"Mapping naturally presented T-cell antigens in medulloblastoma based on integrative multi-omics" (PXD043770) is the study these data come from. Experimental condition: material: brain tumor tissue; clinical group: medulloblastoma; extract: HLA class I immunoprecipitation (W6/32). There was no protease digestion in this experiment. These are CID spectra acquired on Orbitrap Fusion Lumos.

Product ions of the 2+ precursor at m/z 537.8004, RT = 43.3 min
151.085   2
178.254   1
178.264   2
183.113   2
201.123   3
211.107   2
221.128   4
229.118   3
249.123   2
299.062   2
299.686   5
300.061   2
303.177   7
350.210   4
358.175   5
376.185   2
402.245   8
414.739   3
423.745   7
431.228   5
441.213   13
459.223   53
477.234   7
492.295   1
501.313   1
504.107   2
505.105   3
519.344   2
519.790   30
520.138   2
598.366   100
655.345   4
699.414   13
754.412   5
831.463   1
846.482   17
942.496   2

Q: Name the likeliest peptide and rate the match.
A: EVFTPVVQR
Probability: 99%

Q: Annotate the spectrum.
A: 303.18 (y2), 402.25 (y3), 501.31 (y4), 598.37 (y5), 299.69 (y5 2+), 699.41 (y6), 350.21 (y6 2+), 846.48 (y7), 423.75 (y7 2+), 229.12 (b2), 376.19 (b3), 477.23 (b4), 414.74 (y7-H2O 2+), 211.11 (b2-H2O), 358.18 (b3-H2O), 459.22 (b4-H2O), 655.35 (b6-H2O), 754.41 (b7-H2O), 201.12 (a2), 221.13 (int FT-CO), 249.12 (int FT)

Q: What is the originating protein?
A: C-Maf-inducing protein (CMIP, Q8IY22), residues 261 to 269.

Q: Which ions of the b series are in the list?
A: b2, b3 and b4.